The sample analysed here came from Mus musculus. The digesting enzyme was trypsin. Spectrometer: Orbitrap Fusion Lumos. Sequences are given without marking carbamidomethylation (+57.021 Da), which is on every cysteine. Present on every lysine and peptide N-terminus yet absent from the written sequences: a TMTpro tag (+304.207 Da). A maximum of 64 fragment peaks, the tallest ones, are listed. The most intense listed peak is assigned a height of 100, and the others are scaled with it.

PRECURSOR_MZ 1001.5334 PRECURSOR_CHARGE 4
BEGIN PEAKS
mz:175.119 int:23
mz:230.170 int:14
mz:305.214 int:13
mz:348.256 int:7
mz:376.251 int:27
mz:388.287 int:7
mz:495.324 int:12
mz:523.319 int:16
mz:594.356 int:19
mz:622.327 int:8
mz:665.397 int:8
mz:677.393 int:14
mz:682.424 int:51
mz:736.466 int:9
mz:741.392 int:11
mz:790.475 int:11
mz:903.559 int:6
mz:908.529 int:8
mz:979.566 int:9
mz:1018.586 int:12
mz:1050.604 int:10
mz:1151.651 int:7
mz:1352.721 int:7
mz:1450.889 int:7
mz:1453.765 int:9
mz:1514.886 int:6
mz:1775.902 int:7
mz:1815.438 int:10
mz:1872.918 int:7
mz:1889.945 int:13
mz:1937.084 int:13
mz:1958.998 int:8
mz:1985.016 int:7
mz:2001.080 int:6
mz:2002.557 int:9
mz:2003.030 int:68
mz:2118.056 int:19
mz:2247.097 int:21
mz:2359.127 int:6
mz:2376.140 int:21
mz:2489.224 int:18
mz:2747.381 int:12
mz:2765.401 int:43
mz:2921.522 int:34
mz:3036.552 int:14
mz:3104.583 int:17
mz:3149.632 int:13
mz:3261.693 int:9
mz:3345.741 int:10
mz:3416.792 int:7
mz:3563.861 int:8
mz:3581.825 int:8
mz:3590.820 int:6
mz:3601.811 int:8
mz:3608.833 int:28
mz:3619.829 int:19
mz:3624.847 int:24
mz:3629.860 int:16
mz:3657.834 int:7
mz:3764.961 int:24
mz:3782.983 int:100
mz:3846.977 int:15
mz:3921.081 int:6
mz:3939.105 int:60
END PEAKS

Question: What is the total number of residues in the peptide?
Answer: It contains 31 residues.

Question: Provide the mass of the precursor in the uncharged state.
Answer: The calculation (m/z − 1.00728) × 4 returns 4002.104 Da.

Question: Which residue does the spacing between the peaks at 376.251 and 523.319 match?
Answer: The residue matching the gap of 147.068 is phenylalanine (F), residue mass 147.068.

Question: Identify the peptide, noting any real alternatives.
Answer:
- AFAM[+15.9949]IIDKLEEDINSSMTNSTAASRPPVTLR (almost certain, 99%)

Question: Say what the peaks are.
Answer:
y1 175.119
cleaved tag 305.214
a1 348.256
b1 376.251
a2 495.324
b2 523.319
b3 594.356
y6-NH3 665.397
b4-CH4SO 677.393
y6 682.424
b4 741.392
b5-CH4SO 790.475
b6-CH4SO 903.559
y8-NH3 908.529
y9-NH3 979.566
b7-CH4SO 1018.586
y10-NH3 1050.604
y11-NH3 1151.651
y13-NH3 1352.721
b8-CH4SO 1450.889
y14-NH3 1453.765
b8 1514.886
y17 1775.902
y18-NH3 1872.918
y18 1889.945
b12-CH4SO 1937.084
y19-H2O 1985.016
b12 2001.080
y19 2003.030
y20 2118.056
y21 2247.097
y22-NH3 2359.127
y22 2376.140
y23 2489.224
y24 2921.522
y25 3036.552
y26 3149.632
y28-CH4SO 3345.741
y29-CH4SO 3416.792
y30-CH4SO 3563.861

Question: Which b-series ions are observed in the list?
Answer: b1, b2, b3, b4, b8 and b12.